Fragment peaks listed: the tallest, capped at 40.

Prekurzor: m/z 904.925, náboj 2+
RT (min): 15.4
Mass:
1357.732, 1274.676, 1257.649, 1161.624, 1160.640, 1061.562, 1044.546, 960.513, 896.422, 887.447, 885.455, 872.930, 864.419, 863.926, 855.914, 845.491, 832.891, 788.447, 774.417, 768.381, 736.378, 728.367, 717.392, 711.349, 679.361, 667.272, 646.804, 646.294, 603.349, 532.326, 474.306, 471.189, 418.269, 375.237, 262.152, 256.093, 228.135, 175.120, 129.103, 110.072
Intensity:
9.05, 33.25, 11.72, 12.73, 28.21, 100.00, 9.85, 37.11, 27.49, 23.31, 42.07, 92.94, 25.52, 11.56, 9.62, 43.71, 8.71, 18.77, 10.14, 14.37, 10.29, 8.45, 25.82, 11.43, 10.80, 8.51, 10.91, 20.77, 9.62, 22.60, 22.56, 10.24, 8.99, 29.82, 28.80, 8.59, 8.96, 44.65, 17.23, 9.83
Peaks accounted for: 175.12 [y1] | 262.15 [y2] | 375.24 [y3] | 474.31 [y4] | 603.35 [y5] | 717.39 [y6] | 845.49 [y7] | 960.51 [y8] | 1061.56 [y9] | 1160.64 [y10] | 1274.68 [y11] | 768.38 [y13 2+] | 1044.55 [y9-NH3] | 1257.65 [y11-NH3] | 736.38 [y13-CH4SO 2+] | 256.09 [b3-H2O] | 471.19 [b5-CH4SO] | 872.93 [precursor-CH4SO 2+] | 896.42 [precursor-NH3 2+]
Assignment: GSENM(ox)NVTDKNEVISR (very strong, 99%)
Elemental formula: C71H121N23O30S
Calculated mass: 1807.8370 Da
Intensity explained: 66%
Cleavages seen: 12 of 15
Precursor neutral mass: 1807.835 Da
Order taken from the database: G1-E3, N4-M5

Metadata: Cleavage enzyme: trypsin. Acquired with HCD fragmentation.